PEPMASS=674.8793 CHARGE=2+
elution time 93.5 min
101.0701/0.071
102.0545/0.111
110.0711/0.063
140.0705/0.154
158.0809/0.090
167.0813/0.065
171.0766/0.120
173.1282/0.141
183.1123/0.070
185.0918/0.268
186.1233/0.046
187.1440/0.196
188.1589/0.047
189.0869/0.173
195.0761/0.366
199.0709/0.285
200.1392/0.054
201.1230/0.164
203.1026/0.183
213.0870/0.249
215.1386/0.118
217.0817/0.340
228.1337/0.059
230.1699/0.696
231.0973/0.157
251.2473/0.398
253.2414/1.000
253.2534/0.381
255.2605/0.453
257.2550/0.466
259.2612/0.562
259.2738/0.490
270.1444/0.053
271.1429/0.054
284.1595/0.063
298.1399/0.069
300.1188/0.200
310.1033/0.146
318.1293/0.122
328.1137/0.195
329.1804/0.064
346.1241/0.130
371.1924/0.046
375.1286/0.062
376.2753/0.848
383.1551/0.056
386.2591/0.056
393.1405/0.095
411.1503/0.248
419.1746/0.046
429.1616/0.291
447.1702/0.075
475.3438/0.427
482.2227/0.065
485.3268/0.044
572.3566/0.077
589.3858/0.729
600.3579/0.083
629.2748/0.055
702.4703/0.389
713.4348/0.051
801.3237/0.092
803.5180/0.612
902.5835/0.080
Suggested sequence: ETDTVTLNVK[TMT6plex] (0.99)
PTMs: a TMT 6/10/11-plex tag on K10 | Molecular formula: C55[13C]4H102N13[15N]O21 | Precursor mass error: -0.6 ppm | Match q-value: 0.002 | Protein match: Obscurin-RhoGEF (MGAL_10B050380, A0A8B6D3Z8) | Taxon: Mytilus galloprovincialis | Order not shown by the fragments: E1-T2
Fragment matches: 376.2753: y(1) | 589.3858: y(3) | 230.1699: whole tag | 803.5180: y(5) | 475.3438: y(2) | 702.4703: y(4) | 429.1616: b(4)-H2O | 213.0870: b(2)-H2O | 328.1137: b(3)-H2O | 203.1026: a(2) | 231.0973: b(2) | 346.1241: b(3) | 318.1293: a(3) | 102.0545: a(1) | 902.5835: y(6) | 572.3566: y(3)-NH3 | 447.1702: b(4) | 329.1804: int TLN | 629.2748: b(6)-H2O | 419.1746: a(4)

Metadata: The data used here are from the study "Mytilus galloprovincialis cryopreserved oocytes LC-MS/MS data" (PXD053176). The sample originates from Mytilus galloprovincialis. Recorded for this sample: material: oocytes; multiplexed conditions: seawater control, DMSO 1.5 M, ethylene glycol 1.5 M, each cryoprotectant with flash freezing or monitored slow freezing; fraction: 1. Proteolysis was carried out with trypsin. The measurements were made on LTQ Orbitrap Elite.